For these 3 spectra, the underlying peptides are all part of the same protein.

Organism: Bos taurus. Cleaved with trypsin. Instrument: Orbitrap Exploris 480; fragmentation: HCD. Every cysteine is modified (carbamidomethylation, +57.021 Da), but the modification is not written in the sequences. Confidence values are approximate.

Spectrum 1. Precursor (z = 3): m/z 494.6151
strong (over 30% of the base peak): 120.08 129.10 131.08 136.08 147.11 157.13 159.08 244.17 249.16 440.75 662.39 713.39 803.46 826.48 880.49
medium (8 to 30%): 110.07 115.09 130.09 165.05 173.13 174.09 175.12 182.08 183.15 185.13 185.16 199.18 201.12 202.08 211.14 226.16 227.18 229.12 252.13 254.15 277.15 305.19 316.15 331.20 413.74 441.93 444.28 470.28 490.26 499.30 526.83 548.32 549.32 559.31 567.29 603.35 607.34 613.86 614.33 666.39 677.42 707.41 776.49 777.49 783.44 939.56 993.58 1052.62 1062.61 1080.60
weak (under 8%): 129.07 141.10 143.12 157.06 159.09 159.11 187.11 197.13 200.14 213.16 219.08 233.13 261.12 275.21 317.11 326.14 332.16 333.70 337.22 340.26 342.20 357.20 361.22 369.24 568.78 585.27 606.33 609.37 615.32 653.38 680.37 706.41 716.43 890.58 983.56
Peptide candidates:
1. NSDLLLLVDSHKK (confidence 0.99)
Matched peaks:
* 110.07 = imm. H
* 129.10 = y1-H2O
* 130.09 = y1-NH3
* 147.11 = y1
* 174.09 = a2
* 202.08 = b2
* 275.21 = y2
* 317.11 = b3
* 357.20 = y6^2+
* 413.74 = y7^2+
* 470.28 = y8^2+
* 499.30 = y4
* 526.83 = y9^2+
* 614.33 = y5
* 713.39 = y6
* 826.48 = y7
* 939.56 = y8

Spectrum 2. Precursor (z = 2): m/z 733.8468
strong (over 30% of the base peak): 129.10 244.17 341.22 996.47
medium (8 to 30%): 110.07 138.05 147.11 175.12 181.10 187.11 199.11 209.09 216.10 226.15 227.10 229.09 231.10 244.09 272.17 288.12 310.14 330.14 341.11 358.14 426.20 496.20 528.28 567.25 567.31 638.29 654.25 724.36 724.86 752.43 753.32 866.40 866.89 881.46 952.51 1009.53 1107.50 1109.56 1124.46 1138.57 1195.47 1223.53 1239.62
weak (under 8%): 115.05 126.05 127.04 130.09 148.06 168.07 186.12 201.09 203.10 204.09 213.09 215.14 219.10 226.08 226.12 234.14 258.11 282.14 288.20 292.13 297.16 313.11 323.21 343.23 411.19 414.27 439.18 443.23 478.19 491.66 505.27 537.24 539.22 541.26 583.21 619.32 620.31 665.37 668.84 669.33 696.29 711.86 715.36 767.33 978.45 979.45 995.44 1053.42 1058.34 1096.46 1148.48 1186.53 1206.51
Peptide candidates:
1. GGNELDTDNHAVPK (confidence 0.99)
Matched peaks:
* 110.07 = imm. H
* 115.05 = b2
* 129.10 = y1-H2O
* 130.09 = y1-NH3
* 147.11 = y1
* 226.15 = y2-H2O
* 229.09 = b3
* 244.17 = y2
* 330.14 = a4
* 341.11 = b4-NH3
* 343.23 = y3
* 358.14 = b4
* 414.27 = y4
* 665.37 = y6
* 979.45 = y9-NH3
* 996.47 = y9
* 1053.42 = b10
* 1096.46 = a11
* 1109.56 = y10
* 1124.46 = b11
* 1206.51 = b12-NH3
* 1223.53 = b12

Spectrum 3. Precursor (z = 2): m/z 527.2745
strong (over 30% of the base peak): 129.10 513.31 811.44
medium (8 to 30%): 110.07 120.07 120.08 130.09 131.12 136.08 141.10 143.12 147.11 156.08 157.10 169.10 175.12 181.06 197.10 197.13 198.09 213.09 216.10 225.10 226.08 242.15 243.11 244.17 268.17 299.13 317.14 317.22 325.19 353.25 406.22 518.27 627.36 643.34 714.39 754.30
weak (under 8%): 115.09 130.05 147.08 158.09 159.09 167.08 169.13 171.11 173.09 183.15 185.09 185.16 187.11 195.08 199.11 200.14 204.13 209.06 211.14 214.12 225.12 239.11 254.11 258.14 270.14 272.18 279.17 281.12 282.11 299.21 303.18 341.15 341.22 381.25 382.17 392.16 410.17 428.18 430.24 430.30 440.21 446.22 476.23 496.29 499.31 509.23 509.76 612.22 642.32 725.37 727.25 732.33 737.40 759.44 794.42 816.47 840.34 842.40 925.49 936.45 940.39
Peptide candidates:
1. QNPSNPLQR (confidence 0.99)
Matched peaks:
* 158.09 = y1-NH3
* 175.12 = y1
* 225.10 = b2-H2O
* 226.08 = b2-NH3
* 243.11 = b2
* 281.12 = internal-NPS-H2O
* 299.13 = internal-NPS
* 303.18 = y2
* 325.19 = internal-NPL
* 406.22 = y7^2+
* 410.17 = b4-NH3
* 496.29 = y4-NH3
* 513.31 = y4
* 518.27 = parent-H2O^2+
* 627.36 = y5
* 714.39 = y6
* 794.42 = y7-NH3
* 811.44 = y7
* 925.49 = y8

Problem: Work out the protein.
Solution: Protein GOLM2 (GOLM2, A2VE10).

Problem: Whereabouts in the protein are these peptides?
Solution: NSDLLLLVDSHKK (67-79), GGNELDTDNHAVPK (202-215), QNPSNPLQR (315-323).

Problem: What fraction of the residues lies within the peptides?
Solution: Sequence coverage is 9% (36 of 380 residues).